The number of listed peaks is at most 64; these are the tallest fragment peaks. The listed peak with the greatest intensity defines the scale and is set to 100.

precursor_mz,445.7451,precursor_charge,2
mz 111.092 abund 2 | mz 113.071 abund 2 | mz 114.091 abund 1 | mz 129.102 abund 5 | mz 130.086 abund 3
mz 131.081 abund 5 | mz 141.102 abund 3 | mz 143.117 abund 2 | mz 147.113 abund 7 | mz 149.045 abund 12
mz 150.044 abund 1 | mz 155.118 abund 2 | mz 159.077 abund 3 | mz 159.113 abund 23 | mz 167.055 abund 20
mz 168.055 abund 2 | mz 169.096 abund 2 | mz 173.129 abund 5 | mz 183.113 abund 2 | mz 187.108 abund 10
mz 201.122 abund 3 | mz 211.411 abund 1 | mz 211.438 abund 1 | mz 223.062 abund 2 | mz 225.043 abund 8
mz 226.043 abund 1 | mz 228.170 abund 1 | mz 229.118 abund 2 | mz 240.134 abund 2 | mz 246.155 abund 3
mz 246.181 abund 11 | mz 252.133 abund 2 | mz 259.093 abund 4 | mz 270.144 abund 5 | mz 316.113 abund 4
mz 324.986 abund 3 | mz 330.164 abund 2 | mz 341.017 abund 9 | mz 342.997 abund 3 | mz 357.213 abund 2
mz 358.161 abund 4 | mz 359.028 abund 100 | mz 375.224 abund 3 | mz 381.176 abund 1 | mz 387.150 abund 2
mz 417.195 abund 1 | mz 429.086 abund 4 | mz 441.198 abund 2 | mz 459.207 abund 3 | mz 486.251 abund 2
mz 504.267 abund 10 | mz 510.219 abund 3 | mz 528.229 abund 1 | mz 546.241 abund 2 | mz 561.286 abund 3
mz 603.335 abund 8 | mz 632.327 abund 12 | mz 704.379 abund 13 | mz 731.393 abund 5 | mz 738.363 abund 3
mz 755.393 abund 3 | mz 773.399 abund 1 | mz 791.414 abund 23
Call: VSTVEEVK
Conf.: firm, 99%
Molecular formula: C38H67N9O15; Monoisotopic mass: 889.4757 Da; Share of listed intensity explained: 36%; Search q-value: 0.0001; Protein's organism: Bacillus subtilis; Precursor neutral mass: 889.476 Da; Order not shown by the fragments: none
Ion assignments: y1-H2O (129.102), y1-NH3 (130.086), y1 (147.113), a2 (159.113), b2-H2O (169.096), b2 (187.108), y2-H2O (228.170), y2 (246.181), b3-H2O (270.144), int TVE (330.164), y3-H2O (357.213), int VEE (358.161), y3 (375.224), int STVE (417.195), int TVEE (459.207), y4-H2O (486.251), y4 (504.267), y5 (603.335), y6 (704.379), y7-H2O (773.399), y7 (791.414)

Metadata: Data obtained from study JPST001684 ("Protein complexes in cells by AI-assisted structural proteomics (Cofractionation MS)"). Sample origin: Bacillus subtilis subsp. subtilis str. 168. Experimental condition: strain: 168. Protease: trypsin. The mass spectrometer was Q Exactive.